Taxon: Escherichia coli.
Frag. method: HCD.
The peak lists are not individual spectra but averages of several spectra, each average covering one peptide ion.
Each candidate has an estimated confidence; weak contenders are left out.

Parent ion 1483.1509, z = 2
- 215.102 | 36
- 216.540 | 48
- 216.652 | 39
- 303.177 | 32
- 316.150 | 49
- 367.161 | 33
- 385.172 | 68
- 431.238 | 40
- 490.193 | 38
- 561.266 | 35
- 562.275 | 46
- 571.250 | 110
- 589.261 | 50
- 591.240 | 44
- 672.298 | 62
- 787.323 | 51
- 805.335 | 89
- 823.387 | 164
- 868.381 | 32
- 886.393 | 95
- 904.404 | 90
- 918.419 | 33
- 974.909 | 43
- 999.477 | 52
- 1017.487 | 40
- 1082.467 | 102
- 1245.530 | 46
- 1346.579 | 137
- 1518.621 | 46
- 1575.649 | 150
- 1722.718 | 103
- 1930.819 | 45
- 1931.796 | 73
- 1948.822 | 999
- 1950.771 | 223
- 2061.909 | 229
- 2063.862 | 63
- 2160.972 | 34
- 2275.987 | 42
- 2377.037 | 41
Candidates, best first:
1. DVTSWTDVLPEFGGDTYGSDNFMQQR [99%]
Formula: C129H185N33O46S
Cleavages seen: 17 of 25
Residues whose order the peaks leave open: D1-V2, S4-W5, P10-E11, G14-D15, G18-D20, N21-F22, Q25-R26
Explained peaks: 215.102 = b2+, 303.177 = y2+, 316.150 = b3+, 385.172 = b4-H2O+, 431.238 = y3+, 490.193 = SWTD internal, 561.266 = a5+, 562.275 = y4+, 571.250 = b5-H2O+, 589.261 = b5+, 672.298 = b6-H2O+, 787.323 = b7-H2O+, 805.335 = b7+, 823.387 = y6+, 886.393 = b8-H2O+, 904.404 = b8+, 974.909 = y17++, 999.477 = b9-H2O+, 1017.487 = b9+, 1082.467 = y9+, 1245.530 = y10+, 1346.579 = y11+, 1518.621 = y13+, 1575.649 = y14+, 1722.718 = y15+, 1931.796 = y17-NH3+, 1948.822 = y17+, 2061.909 = y18+, 2160.972 = y19+, 2275.987 = y20+, 2377.037 = y21+